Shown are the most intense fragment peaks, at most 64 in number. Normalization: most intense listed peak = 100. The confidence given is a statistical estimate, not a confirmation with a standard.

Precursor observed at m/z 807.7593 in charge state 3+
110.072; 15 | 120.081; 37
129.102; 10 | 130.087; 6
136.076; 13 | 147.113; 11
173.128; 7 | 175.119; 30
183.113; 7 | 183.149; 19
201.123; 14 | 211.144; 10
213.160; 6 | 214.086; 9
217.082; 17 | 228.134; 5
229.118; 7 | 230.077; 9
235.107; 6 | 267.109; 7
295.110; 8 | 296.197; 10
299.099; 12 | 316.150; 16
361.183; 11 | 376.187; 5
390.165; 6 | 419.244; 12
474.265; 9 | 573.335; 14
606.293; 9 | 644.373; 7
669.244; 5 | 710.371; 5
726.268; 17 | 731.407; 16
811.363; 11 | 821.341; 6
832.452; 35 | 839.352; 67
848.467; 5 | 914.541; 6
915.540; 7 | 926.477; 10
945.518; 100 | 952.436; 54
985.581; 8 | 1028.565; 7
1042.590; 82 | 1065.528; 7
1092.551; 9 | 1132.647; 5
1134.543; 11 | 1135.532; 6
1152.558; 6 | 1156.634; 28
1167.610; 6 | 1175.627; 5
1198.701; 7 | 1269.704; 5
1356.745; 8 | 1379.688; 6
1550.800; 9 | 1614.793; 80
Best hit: HEETGN(deam)GLIISLNPITGSLIGER (confidence 90%)
Modified residues: deamidation on N6
Molecular formula: C104H173N29O37
Calculated mass: 2420.2547 Da
Mass error: +0.6 ppm
Share of listed intensity explained: 51%
Cleavages seen: 14 of 22
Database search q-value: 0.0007
What each peak is:
1042.590: y10
839.352: b8
952.436: b9
832.452: y8
175.119: y1
1156.634: y11
183.149: internal-PI-28
726.268: b7
731.407: y7
110.072: immonium H
201.123: internal-IS
1134.543: b11-18
811.363: a8
361.183: y3
211.144: internal-PI
230.077: internal-GN(deam)G
474.265: y4
1356.745: y13
173.128: internal-IS-28
1065.528: b10
183.113: internal-IS-18
267.109: b2
1135.532: b11-17
1379.688: b13
1152.558: b11
821.341: b8-18
228.134: internal-LN
669.244: b6
1269.704: y12

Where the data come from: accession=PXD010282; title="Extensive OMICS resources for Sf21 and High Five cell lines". Species listed for the study: Spodoptera frugiperda and Trichoplusia ni. Recorded for this sample: strain: Sf21; material: cells; extract: tryptic peptides, high pH reversed-phase prefractionated; method: MaxQuant Andromeda peak list, HCD FTMS. Proteins were digested with trypsin. Where isotope peaks gave a fragment's charge, it was converted to its singly charged m/z.